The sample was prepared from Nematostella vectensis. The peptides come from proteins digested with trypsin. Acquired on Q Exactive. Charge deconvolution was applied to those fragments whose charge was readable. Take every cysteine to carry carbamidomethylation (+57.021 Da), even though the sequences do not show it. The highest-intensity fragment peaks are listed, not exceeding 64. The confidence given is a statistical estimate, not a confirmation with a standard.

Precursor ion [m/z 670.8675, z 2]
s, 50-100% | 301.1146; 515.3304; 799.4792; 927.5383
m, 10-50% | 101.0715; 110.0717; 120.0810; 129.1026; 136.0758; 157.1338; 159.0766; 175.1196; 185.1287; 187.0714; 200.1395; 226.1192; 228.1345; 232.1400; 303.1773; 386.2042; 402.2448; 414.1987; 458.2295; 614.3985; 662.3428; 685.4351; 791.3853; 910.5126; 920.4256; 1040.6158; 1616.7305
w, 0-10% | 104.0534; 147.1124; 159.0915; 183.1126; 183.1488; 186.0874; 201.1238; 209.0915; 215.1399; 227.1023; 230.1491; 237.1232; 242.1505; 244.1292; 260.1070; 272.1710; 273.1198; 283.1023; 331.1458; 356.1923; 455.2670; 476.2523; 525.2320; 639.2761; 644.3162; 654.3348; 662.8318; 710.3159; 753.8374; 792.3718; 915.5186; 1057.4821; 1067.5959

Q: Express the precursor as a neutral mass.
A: Applying (m/z − 1.00728) × 2 yields 1339.720 Da.

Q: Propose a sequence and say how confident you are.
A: DANLQNAVIVQR
Probability: 99%

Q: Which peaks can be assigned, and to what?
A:
175.1196,y1
303.1773,y2
402.2448,y3
515.3304,y4
614.3985,y5
685.4351,y6
799.4792,y7
927.5383,y8
1040.6158,y9
187.0714,b2
301.1146,b3
414.1987,b4
910.5126,y8-NH3
283.1023,b3-H2O
525.2320,b5-NH3
639.2761,b6-NH3
710.3159,b7-NH3
159.0766,a2
273.1198,a3
386.2042,a4
186.0874,internal AN
200.1395,internal NL-CO
228.1345,internal NL
242.1505,internal LQ
356.1923,internal NLQ
101.0715,Imm-Q

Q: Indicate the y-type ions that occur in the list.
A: y1, y2, y3, y4, y5, y6, y7, y8 and y9.

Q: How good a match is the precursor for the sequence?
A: Error -0.3 ppm vs. calculated m/z 670.8677.

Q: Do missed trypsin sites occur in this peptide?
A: Missed sites: 0.

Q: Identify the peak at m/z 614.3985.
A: The signal at m/z 614.3985 is annotated y5: the last 5 residues (VIVQR), charge 1+.